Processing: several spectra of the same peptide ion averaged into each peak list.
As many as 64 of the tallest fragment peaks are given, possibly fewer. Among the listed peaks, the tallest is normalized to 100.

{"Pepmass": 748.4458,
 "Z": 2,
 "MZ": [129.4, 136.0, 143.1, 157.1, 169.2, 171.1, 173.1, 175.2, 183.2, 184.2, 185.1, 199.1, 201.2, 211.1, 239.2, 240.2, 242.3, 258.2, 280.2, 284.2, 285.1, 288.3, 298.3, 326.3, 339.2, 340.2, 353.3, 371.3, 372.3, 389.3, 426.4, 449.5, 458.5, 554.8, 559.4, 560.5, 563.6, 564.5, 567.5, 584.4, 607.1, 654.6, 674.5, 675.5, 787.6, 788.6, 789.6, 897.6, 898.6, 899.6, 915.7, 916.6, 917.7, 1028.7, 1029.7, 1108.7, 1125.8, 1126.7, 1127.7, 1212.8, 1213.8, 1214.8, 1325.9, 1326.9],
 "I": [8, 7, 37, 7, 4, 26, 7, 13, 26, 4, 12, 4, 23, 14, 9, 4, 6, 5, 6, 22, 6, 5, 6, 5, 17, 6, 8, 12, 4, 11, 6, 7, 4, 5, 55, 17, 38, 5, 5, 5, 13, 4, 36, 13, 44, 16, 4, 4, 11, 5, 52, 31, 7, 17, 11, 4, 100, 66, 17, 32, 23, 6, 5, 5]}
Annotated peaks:
y10: 1125.8
y10 iso1: 1126.7
y5: 559.4
y8: 915.7
y7: 787.6
y10 2+: 563.6
a2: 143.1
y6: 674.5
y11: 1212.8
y8 iso1: 916.6
b2: 171.1
y11 iso1: 1213.8
b3: 284.2
y5 iso1: 560.5
y9: 1028.7
y7 iso1: 788.6
y11 2+: 607.1
y6 iso1: 675.5
y1: 175.2
b4: 371.3
y3: 389.3
y9 iso1: 1029.7
y8-NH3: 898.6
b4-H2O: 353.3
y1-H2O: 157.1
y12: 1325.9
y8-NH3 iso1: 899.6
y2: 288.3
y12 iso1: 1326.9
y8 2+: 458.5
y8-H2O: 897.6
y10-NH3: 1108.7
Candidate sequences:
  GILSPIQIDGITLR | 99%
Elemental formula: C67H118N18O20
Calculated mass: 1494.8770 Da
Cleavages seen: 11 of 13
Stretches of unproven order: G1-I2, G10-I11

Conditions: Sample: Zea mays. Fragmentation was done with HCD. Fragment masses are of low resolution, good to about 0.5 m/z.